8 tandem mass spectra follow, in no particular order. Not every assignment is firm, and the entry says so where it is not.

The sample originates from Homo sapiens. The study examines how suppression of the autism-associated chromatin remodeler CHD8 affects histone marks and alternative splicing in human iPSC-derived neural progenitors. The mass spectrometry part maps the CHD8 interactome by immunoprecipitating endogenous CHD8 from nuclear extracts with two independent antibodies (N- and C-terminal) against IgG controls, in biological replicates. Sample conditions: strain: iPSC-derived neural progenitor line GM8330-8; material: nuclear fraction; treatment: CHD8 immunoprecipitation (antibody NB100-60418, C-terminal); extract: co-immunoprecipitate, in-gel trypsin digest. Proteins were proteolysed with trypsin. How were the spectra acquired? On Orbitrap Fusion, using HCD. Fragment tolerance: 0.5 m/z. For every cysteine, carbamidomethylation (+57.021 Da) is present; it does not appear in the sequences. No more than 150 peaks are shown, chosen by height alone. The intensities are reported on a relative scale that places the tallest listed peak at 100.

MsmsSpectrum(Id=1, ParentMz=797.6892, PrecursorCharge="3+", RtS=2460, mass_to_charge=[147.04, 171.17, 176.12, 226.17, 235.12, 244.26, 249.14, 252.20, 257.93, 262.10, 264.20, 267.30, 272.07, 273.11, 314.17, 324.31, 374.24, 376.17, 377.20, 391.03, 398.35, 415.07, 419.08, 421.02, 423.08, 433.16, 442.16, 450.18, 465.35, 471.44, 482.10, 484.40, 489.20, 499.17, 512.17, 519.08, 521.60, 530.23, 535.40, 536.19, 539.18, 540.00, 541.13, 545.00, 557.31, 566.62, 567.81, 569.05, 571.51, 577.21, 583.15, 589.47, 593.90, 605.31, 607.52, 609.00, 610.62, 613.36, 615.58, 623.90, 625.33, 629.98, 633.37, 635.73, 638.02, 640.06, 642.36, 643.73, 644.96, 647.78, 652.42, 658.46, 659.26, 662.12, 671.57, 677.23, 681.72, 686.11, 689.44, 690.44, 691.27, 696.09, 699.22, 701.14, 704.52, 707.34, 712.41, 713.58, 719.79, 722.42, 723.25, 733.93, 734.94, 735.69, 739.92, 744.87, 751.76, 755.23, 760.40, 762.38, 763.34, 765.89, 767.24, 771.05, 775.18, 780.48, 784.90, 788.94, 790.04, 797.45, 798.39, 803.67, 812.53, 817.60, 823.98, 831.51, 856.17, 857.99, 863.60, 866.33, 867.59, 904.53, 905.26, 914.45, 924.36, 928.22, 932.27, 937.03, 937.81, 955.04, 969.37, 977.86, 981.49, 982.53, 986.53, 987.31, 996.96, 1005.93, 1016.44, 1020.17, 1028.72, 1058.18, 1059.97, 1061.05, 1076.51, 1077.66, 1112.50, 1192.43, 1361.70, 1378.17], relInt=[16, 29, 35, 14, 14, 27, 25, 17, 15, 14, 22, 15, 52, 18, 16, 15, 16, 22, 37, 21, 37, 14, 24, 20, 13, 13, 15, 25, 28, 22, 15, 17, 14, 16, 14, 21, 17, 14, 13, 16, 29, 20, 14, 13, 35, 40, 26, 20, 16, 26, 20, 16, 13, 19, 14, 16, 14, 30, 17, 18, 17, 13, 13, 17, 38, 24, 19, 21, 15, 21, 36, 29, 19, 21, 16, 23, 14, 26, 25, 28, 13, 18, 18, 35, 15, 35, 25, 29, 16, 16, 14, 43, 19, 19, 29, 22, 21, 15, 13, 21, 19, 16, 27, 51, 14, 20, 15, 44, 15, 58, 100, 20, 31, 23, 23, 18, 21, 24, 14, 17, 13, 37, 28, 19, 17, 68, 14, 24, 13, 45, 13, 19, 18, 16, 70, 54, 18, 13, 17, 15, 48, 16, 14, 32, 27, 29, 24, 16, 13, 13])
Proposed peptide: GDVFTCSVM[Oxidation]HEALHNHYTQ[Deamidated]K
Estimated confidence: 90%
Runners-up: GDVFTCSVM[Oxidation]HEALHN[Deamidated]HYTQK (prob. 5%)
Modifications: oxidation on M9 and deamidation on Q19
Theoretical neutral mass: 2390.0420 Da
Mass error: +1.6 ppm
Share of listed intensity explained: 10%
Stretches of unproven order: G1-V3, T5-S7, M9-E11, A12-L13, H14-N15, H16-Y17, T18-Q19
Assigned peaks under the best match: y_1 at 147.04, y_3 at 377.20, y_5 at 677.23, y_7 at 928.22, y_9 at 1112.50, y_16+++ at 658.46, b_3 at 272.07, b_4 at 419.08, b_7 at 767.24, b_8 at 866.33, b_15++ at 857.99

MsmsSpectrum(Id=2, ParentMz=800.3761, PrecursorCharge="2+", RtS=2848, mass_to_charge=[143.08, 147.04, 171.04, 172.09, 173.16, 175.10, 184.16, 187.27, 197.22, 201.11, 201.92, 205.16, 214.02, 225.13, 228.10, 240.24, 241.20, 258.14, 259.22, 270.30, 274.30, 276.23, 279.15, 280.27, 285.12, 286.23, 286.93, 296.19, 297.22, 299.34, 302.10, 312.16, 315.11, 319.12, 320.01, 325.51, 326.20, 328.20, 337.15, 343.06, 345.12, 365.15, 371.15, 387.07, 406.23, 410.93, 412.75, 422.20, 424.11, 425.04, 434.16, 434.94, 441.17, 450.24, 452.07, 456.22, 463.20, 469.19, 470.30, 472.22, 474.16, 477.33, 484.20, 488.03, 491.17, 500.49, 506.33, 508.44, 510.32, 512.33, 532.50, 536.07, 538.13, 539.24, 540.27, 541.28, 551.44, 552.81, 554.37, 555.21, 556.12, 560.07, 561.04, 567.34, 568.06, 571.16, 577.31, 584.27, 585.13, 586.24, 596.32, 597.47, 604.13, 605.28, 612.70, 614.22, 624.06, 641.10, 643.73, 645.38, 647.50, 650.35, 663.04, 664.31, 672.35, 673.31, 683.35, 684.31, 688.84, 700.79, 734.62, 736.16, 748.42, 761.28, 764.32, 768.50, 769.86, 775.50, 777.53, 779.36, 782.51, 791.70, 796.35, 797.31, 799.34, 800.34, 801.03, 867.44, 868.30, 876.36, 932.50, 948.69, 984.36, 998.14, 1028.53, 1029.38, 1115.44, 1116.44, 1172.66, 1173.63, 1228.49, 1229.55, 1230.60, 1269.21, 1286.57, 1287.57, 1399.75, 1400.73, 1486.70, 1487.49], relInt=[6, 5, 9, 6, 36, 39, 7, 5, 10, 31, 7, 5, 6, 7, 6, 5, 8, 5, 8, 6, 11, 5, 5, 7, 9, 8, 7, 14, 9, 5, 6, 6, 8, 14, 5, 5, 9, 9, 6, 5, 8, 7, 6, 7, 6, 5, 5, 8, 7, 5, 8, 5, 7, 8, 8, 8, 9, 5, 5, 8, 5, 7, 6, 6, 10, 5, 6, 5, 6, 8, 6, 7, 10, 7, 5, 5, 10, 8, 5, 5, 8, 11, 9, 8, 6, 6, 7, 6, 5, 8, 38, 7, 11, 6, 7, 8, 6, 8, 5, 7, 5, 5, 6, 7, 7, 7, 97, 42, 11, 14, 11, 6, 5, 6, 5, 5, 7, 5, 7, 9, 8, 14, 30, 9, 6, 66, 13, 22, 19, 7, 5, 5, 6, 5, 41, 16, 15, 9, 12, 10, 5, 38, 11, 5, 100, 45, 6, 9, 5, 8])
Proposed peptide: not identified

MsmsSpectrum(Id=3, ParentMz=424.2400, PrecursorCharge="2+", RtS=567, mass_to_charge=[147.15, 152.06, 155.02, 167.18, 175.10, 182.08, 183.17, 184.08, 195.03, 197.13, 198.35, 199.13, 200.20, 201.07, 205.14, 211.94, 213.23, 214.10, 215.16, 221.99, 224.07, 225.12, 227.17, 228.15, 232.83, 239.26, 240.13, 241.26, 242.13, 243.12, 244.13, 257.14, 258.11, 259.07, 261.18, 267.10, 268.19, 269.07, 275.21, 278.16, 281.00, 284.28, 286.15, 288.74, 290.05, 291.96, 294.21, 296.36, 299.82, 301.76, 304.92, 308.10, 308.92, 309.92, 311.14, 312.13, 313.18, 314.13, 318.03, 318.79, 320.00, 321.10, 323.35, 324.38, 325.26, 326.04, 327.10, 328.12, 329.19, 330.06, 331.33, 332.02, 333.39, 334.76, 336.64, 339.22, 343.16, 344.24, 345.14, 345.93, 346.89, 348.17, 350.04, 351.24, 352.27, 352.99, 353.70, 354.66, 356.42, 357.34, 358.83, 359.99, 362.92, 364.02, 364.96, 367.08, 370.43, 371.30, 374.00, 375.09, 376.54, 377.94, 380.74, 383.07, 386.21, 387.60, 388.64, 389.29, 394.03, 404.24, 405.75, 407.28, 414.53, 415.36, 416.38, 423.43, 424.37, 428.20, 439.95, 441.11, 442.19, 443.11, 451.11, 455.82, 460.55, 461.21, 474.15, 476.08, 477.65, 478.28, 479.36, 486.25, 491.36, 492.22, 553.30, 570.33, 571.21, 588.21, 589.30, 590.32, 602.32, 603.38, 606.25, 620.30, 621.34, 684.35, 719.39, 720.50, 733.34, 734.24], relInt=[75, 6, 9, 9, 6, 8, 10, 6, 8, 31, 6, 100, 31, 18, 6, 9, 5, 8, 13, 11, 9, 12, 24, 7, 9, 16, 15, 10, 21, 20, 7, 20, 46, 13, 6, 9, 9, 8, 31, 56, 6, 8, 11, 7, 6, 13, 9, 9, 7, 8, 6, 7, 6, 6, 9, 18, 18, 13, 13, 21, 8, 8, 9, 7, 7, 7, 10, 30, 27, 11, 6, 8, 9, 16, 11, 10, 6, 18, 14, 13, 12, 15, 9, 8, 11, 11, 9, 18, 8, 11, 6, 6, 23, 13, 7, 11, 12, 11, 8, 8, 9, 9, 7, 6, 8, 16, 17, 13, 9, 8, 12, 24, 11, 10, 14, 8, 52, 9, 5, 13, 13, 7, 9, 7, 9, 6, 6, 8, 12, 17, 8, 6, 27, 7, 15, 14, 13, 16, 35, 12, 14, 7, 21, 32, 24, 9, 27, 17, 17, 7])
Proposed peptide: KLQAQ[Deamidated]MK
Estimated confidence: 90%
Runners-up: KLQ[Deamidated]AQMK (prob. 5%)
Modifications: deamidation on Q5
Theoretical neutral mass: 846.4633 Da
Mass error: +2.5 ppm
Share of listed intensity explained: 16%
Stretches of unproven order: none
Assigned peaks under the best match: y_1 at 147.15, y_2 at 278.16, y_3 at 407.28, y_4 at 478.28, y_5 at 606.25, y_6 at 719.39, b_2 at 242.13, b_5 at 570.33, y_2-NH3 at 261.18, y_4-NH3 at 461.21, b_2-NH3 at 225.12, b_3-H2O at 352.27, b_5-NH3 at 553.30, b_6-NH3 at 684.35, a_2 at 214.10, y_6 M+1 at 720.50

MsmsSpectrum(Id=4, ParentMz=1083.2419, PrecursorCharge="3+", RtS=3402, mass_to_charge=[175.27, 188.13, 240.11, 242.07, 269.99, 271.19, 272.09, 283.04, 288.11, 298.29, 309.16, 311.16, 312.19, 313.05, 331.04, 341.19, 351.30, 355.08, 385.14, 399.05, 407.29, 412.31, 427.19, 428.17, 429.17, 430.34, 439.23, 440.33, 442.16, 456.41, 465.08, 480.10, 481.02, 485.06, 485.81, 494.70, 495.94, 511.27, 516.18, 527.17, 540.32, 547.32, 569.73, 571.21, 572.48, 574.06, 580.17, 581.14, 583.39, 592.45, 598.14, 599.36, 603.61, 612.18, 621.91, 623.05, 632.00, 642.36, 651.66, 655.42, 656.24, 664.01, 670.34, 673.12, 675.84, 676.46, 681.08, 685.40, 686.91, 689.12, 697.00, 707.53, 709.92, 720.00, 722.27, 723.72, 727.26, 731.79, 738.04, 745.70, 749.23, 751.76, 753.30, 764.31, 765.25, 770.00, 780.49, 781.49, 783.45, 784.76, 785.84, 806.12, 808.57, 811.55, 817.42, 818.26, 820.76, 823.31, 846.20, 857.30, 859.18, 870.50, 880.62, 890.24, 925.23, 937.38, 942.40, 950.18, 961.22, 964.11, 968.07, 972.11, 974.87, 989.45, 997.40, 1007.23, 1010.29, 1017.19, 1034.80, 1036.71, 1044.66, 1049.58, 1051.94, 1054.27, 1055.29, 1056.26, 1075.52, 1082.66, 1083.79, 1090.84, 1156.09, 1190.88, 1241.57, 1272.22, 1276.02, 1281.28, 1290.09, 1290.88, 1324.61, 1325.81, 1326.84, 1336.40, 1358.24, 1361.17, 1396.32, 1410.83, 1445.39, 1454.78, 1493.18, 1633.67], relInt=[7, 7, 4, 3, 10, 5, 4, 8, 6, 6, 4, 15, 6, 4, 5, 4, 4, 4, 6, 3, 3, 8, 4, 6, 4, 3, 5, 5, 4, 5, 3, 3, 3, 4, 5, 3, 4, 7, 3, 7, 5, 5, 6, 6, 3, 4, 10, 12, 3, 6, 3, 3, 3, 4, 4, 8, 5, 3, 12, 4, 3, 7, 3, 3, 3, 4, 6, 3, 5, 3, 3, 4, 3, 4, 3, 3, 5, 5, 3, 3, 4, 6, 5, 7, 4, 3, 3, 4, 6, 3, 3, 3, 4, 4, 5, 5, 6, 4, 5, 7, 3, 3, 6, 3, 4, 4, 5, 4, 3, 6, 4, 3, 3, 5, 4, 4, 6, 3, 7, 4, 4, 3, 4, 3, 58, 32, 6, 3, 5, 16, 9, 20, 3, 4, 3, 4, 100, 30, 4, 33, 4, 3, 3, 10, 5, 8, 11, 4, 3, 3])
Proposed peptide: ESAAPAAAPTAEAPPPSVVTRPEPQ[Deamidated]ALPSPAIR
Estimated confidence: 65%
Runners-up: ESAAPAAAPTAEAPPPSVVTRPEPQALPSPAIR isolated at M+1 (prob. 15%)
Assigned peaks under the best match: y_20++ at 1055.29, y_22++ at 1156.09, y_23++ at 1190.88, y_25++ at 1290.09, y_26++ at 1325.81, y_27++ at 1361.17, b_6 at 527.17, b_7-H2O at 580.17, b_23-H2O++ or y_21++ at 1090.84, b_30++ or y_29++ at 1445.39

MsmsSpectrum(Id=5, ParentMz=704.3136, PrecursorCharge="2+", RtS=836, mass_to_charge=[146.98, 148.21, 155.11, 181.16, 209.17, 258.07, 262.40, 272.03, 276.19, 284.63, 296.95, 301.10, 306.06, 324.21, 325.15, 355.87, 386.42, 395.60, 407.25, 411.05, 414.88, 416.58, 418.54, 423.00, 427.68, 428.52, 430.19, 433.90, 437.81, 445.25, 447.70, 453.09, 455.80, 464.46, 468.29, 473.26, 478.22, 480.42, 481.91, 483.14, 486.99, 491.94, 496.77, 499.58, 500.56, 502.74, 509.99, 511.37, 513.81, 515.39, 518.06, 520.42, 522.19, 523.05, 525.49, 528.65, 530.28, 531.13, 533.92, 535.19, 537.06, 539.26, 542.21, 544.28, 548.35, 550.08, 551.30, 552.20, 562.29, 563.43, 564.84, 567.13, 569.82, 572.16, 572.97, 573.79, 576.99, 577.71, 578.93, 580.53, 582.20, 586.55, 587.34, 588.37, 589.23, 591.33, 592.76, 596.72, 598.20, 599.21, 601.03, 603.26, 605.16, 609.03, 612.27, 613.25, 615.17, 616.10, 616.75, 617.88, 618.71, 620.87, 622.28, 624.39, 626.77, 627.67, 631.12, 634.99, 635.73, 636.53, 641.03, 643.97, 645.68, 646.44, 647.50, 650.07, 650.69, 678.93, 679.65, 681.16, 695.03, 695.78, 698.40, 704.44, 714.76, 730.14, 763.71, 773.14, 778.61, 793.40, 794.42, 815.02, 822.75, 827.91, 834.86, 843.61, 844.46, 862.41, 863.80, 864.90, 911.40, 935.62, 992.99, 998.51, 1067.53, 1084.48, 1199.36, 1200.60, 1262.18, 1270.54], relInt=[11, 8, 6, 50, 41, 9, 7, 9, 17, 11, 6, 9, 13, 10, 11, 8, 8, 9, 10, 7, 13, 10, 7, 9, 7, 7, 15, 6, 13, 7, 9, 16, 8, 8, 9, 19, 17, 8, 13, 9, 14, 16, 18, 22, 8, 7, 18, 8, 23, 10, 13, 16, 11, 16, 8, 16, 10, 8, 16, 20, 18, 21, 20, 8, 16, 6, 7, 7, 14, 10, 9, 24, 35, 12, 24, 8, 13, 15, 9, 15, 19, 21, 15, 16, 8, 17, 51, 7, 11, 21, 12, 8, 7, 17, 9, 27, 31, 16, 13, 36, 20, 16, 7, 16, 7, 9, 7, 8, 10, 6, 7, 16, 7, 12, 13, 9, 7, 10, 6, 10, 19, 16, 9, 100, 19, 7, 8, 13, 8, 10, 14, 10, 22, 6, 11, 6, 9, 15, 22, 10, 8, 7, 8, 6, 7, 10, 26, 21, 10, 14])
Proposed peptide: HADQ[Deamidated]YKEQMEK
Estimated confidence: 95%
Modifications: deamidation on Q4
Theoretical neutral mass: 1406.6136 Da
Mass error: -0.7 ppm
Share of listed intensity explained: 14%
Protein's organism: Homo sapiens
Stretches of unproven order: Y5-E7
Assigned peaks: y_1 at 146.98, y_2 at 276.19, y_3 at 407.25, y_4 at 535.19, y_7++ at 478.22, y_8 at 1084.48, y_9 at 1199.36, y_10 at 1270.54, b_2 at 209.17, b_3 at 324.21, b_4 at 453.09, b_3-H2O at 306.06, b_5-H2O at 598.20, a_2 at 181.16, prec-H2O++ at 695.03

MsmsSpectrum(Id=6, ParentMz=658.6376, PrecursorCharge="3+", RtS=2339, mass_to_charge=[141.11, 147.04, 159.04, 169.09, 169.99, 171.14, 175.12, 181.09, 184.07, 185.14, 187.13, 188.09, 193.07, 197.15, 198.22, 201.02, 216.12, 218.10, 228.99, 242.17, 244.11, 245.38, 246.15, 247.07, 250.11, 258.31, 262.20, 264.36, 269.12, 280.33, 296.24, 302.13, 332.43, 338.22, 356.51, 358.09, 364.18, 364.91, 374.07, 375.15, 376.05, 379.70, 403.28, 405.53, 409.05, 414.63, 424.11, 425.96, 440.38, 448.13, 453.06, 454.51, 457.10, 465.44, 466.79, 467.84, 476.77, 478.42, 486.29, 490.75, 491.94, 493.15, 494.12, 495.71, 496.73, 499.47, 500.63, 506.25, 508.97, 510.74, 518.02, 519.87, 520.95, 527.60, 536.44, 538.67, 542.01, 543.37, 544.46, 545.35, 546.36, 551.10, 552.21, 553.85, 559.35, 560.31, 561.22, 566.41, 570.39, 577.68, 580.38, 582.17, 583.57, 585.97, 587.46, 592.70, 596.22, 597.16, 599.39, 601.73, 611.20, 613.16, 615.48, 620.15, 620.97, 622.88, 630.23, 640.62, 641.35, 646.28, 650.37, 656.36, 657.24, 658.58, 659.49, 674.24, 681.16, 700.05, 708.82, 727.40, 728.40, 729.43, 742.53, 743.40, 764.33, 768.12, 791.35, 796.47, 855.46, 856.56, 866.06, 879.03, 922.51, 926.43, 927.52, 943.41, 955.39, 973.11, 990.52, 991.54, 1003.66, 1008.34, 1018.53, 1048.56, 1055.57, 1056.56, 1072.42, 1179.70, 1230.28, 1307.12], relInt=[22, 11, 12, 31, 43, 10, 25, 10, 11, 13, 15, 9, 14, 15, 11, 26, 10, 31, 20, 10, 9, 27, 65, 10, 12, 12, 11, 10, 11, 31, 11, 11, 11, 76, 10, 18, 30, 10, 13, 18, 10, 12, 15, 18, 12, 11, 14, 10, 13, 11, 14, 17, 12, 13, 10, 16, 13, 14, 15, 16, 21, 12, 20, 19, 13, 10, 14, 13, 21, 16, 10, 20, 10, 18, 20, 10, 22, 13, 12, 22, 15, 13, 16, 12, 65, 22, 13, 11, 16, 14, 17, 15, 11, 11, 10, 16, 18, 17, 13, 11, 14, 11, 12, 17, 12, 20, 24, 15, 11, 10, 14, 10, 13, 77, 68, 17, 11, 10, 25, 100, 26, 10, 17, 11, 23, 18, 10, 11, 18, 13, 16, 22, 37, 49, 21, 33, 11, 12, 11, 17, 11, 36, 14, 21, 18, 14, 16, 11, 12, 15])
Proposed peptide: MNYMQNHQ[Deamidated]AGAPAPSLSR
Estimated confidence: 45%
Runners-up: MNYMQN[Deamidated]HQAGAPAPSLSR (prob. 30%); MNYMQ[Deamidated]NHQAGAPAPSLSR (prob. 20%)
Protein's organism: Homo sapiens
Assigned peaks under the best match: y_1 at 175.12, y_2 at 262.20, y_3 at 375.15, y_5 at 559.35, y_5++ at 280.33, y_7 at 727.40, y_7++ at 364.18, y_9 at 855.46, y_10 at 926.43, y_11 at 1055.57, b_2 at 246.15, y_2-H2O at 244.11, a_2 at 218.10, y_7 M+1 at 728.40, y_10 M+1 at 927.52, y_11 M+1 at 1056.56

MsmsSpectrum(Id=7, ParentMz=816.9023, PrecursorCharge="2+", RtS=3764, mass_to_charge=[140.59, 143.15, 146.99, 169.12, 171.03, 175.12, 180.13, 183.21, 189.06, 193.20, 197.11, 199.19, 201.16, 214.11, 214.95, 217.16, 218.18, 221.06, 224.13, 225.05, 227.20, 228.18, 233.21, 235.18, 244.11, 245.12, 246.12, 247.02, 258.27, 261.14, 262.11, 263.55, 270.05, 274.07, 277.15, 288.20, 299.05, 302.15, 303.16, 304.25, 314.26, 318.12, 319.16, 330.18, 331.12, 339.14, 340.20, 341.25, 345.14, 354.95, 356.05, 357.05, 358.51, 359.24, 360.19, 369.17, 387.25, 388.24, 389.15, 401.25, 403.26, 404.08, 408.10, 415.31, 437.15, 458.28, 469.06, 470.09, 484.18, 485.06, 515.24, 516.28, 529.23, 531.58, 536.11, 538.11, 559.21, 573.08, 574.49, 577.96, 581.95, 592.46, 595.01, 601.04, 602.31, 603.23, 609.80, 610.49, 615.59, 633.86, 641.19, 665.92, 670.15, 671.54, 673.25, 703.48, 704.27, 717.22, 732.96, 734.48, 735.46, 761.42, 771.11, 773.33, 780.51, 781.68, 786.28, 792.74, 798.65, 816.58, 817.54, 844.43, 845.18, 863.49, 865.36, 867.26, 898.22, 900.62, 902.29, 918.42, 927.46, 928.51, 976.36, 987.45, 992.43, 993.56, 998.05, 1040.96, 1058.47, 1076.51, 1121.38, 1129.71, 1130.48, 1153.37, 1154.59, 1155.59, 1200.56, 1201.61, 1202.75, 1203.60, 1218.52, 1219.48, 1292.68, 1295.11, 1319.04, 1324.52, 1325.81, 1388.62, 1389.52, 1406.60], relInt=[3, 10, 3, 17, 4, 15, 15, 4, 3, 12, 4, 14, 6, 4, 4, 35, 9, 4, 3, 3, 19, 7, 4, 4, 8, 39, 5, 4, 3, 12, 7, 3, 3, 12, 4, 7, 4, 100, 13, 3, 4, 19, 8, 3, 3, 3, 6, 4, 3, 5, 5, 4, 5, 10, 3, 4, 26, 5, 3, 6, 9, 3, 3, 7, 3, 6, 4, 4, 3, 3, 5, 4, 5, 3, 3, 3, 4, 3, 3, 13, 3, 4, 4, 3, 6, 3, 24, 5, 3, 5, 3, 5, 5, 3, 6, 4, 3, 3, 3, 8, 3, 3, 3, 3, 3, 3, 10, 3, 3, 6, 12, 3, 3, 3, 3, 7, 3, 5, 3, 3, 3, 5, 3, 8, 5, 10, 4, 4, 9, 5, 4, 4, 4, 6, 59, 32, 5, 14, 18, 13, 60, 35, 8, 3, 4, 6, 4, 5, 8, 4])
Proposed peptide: IMGIPEEEQ[Deamidated]M[Oxidation]GLLR
Estimated confidence: 98%
Modifications: deamidation on Q9 and oxidation on M10
Theoretical neutral mass: 1631.7899 Da
Mass error: +0.1 ppm
Share of listed intensity explained: 37%
Protein's organism: Homo sapiens
Stretches of unproven order: I1-M2, P5-E6, Q9-M10
Assigned peaks: y_1 at 175.12, y_2 at 288.20, y_3 at 401.25, y_4 at 458.28, y_6 at 734.48, y_7 at 863.49, y_8 at 992.43, y_10 at 1218.52, y_10++ at 609.80, y_12 at 1388.62, b_2 at 245.12, b_3 at 302.15, b_4 at 415.31, b_6 at 641.19, y_10-H2O at 1200.56, y_10-NH3 at 1201.61, b_2-H2O at 227.20, a_2 at 217.16, a_3 at 274.07, a_4 at 387.25, y_6 M+1 at 735.46, y_10 M+1 at 1219.48

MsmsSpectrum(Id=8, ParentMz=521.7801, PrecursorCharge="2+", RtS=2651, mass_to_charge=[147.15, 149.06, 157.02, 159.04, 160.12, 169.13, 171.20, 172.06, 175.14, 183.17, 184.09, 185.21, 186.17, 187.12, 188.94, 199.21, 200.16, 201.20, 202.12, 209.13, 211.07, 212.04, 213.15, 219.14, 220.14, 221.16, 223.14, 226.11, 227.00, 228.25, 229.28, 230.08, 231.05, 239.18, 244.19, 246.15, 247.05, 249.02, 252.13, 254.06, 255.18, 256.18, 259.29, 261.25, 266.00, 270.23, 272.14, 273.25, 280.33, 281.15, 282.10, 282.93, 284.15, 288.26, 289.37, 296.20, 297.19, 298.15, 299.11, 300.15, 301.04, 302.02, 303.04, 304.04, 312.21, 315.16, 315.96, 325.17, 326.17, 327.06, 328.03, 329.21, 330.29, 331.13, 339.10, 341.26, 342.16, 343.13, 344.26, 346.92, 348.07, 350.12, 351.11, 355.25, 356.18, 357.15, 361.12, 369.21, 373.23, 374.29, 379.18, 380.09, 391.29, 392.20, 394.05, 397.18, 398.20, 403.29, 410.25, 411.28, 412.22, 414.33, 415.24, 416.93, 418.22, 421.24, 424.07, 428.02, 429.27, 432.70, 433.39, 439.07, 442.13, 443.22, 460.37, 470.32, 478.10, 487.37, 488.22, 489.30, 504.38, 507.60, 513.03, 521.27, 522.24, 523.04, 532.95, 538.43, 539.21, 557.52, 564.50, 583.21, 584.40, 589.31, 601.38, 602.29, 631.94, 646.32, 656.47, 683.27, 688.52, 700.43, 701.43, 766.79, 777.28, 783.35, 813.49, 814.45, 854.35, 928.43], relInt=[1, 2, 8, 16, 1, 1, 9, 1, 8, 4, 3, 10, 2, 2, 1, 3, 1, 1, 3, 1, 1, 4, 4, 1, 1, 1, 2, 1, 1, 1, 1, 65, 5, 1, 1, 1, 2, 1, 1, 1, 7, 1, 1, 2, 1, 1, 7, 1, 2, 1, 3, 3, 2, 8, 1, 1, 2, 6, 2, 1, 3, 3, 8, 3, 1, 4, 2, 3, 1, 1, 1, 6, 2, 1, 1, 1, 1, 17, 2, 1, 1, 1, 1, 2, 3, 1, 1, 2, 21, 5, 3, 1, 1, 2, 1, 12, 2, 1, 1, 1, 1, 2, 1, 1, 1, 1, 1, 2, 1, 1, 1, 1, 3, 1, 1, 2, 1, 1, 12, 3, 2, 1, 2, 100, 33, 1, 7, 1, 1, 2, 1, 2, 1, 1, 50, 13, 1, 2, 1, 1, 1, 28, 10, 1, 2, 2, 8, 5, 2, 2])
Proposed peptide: N[Deamidated]NLVIDTPR
Estimated confidence: 85%
Runners-up: NN[Deamidated]LVIDTPR (prob. 15%)
Modifications: deamidation on N1
Theoretical neutral mass: 1041.5455 Da
Mass error: +0.2 ppm
Share of listed intensity explained: 43%
Stretches of unproven order: N1-N2
Assigned peaks under the best match: y_1 at 175.14, y_2 at 272.14, y_3 at 373.23, y_4 at 488.22, y_5 at 601.38, y_6 at 700.43, y_7 at 813.49, b_2 at 230.08, b_3 at 343.13, y_1-H2O at 157.02, y_2-NH3 at 255.18, y_3-H2O at 355.25, y_3-NH3 at 356.18, y_4-H2O at 470.32, b_2-H2O at 212.04, b_2-NH3 at 213.15, b_3-H2O at 325.17, a_2 at 202.12, a_3 at 315.16, y_3 M+1 at 374.29, y_4 M+1 at 489.30, y_5 M+1 at 602.29, y_6 M+1 at 701.43, y_7 M+1 at 814.45